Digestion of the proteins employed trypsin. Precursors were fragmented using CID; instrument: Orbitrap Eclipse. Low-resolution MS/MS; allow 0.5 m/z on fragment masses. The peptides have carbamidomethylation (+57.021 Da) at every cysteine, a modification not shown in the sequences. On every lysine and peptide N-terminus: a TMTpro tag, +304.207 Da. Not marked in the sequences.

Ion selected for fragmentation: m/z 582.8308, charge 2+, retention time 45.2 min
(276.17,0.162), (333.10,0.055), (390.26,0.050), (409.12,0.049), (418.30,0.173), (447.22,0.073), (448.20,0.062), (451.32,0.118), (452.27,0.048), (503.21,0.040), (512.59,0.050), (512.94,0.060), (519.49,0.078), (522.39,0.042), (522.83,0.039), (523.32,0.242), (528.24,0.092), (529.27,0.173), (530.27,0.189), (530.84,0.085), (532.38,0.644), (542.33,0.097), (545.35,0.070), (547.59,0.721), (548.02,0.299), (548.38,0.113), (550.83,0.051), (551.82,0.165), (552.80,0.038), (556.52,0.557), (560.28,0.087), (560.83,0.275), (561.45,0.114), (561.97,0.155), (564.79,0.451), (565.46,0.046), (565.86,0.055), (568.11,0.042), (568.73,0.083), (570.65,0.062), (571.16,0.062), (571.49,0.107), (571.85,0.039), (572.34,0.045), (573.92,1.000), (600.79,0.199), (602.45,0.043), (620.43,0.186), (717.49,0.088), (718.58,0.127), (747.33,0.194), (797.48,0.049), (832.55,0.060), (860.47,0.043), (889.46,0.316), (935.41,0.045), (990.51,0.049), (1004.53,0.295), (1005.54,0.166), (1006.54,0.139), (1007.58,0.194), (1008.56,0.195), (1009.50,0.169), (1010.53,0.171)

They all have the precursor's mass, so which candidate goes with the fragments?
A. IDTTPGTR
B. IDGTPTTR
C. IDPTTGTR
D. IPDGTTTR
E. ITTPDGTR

Which one? E, ITTPDGTR. Matching the b and y ions to the spectrum gives 8 for A, 5 for B, 7 for C, 5 for D and 12 for E.

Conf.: 0.99
Matched peaks: 276.17 -> y2 | 333.10 -> y3 | 390.26 -> a1 | 418.30 -> b1 | 519.49 -> b2 | 528.24 -> y5-NH3 | 545.35 -> y5 | 573.92 -> parent-H2O(2+) | 602.45 -> b3-H2O | 620.43 -> b3 | 717.49 -> b4 | 747.33 -> y7 | 832.55 -> b5 | 889.46 -> b6 | 990.51 -> b7